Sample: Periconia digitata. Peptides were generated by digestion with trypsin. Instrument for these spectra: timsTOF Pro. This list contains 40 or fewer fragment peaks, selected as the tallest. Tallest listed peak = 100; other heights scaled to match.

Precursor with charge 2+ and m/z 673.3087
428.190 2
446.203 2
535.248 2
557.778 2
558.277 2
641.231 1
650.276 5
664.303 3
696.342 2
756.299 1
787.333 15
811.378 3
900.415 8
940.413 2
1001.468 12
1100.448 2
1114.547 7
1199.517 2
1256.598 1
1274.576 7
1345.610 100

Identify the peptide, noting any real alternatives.
AC(+57.02)LTLHDEC(+57.02)VK (high)

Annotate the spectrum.
1345.610,precursor
787.333,y6
1001.468,y8
900.415,y7
1274.576,y10
1114.547,y9
650.276,y5
664.303,precursor-H2O++
811.378,b7
535.248,y4
940.413,b8
696.342,b6
446.203,b4
1100.448,b9
1199.517,b10
428.190,b4-H2O
557.778,y9++

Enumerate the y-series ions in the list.
y4, y5, y6, y7, y8, y9 and y10.

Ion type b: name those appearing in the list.
b4, b6, b7, b8, b9 and b10.

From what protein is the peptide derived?
PCI domain-containing protein (PDIGIT_LOCUS7693, A0A9W4UER1), residues 448 to 458.

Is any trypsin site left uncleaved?
It has none.